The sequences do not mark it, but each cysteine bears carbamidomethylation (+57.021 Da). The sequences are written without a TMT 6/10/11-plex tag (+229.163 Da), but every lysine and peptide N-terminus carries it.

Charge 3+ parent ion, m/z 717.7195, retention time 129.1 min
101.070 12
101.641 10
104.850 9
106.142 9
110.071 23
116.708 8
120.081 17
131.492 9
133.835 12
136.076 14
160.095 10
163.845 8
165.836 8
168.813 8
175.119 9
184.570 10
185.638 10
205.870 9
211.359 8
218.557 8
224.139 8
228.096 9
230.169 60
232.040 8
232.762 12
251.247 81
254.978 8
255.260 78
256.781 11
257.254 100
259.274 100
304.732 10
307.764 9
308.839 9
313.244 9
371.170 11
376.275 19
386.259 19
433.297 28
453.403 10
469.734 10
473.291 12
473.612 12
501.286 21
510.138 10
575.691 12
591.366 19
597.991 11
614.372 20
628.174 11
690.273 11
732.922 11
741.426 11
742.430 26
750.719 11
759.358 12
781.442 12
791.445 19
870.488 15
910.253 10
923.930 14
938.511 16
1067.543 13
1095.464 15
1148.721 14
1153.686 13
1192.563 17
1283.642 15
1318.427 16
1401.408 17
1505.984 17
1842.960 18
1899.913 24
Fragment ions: 376.275 (y1) | 433.297 (y2) | 591.366 (y4) | 791.445 (y6) | 938.511 (y7) | 501.286 (b3) | 614.372 (b4) | 742.430 (b5) | 870.488 (b6) | 473.291 (a3) | 101.070 (immonium Q) | 120.081 (immonium F) | 230.169 (whole tag)
Candidates, best first:
#1 AEALQQGASQFEASAGK, almost certain, 99%
PTMs: only the fixed ones; Formula: C87[13C]8H153N23[15N]2O31; Monoisotopic mass: 2150.1373 Da; Precursor error: -0.3 ppm; Share of listed intensity explained: 22%; Bond coverage: 9 of 16; Protein: Vesicle-associated membrane protein 3 (MGAL_10B049667, A0A8B6GH37); Protein positions: 176-192; Organism: Mytilus galloprovincialis; Residues whose order the peaks leave open: A1-A3, G7-Q10, E12-A13, S14-A15

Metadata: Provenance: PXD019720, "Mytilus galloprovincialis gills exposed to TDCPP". Derived from Mytilus galloprovincialis. The sample: run type: fraction series; material: gills; mixed conditions: control, solvent control (acetone) and TDCPP 10 µg/L at 7 and 28 days; extract: high pH reversed-phase peptide fraction; fraction: fraction 5. Proteins were cut into peptides with trypsin. Which instrument? LTQ Orbitrap Elite.